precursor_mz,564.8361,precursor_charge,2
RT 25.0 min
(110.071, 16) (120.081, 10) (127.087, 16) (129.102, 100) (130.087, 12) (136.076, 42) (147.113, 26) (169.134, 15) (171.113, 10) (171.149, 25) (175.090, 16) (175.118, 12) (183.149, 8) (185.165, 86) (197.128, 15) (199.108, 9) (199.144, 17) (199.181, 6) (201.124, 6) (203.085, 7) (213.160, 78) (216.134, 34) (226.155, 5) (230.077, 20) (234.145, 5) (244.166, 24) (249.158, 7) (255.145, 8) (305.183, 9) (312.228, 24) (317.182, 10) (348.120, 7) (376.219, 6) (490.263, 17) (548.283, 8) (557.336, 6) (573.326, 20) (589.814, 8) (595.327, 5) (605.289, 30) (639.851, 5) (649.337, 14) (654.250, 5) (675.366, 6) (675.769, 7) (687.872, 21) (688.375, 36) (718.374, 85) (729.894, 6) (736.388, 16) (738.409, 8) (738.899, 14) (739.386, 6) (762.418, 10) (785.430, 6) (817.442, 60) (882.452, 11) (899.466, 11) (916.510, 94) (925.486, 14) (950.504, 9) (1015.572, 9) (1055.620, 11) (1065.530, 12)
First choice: LVVVLDNAASK (confidence 99%)
Modified residues: none | Chemical formula: C50H89N13O16 | Calculated monoisotopic mass: 1127.6550 Da | Precursor mass error: +2.3 ppm | Intensity explained: 59% | Bond coverage: 10 of 10 | Specificity: one end was not made by the enzyme
Interpreted peaks: y1-18 = 129.10; y1-17 = 130.09; y1 = 147.11; internal-VV-28 = 171.15; a2 = 185.17; internal-VV = 199.14; b2 = 213.16; y2-18 = 216.13; internal-DN = 230.08; y2 = 234.15; y3 = 305.18; b3 = 312.23; y4 = 376.22; y5 = 490.26; y6 = 605.29; y7 = 718.37; y8 = 817.44; y9 = 916.51; y10 = 1015.57

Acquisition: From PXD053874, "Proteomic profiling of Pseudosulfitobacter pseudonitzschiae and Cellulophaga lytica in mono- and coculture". Species in the dataset: Cellulophaga lytica and Pseudosulfitobacter pseudonitzschiae. The sample: material: cells from agar colonies; medium: RMAR agar (1.2% agar). Proteolytic enzyme: trypsin. The mass spectrometer used was Orbitrap Exploris 480, with HCD as the fragmentation method.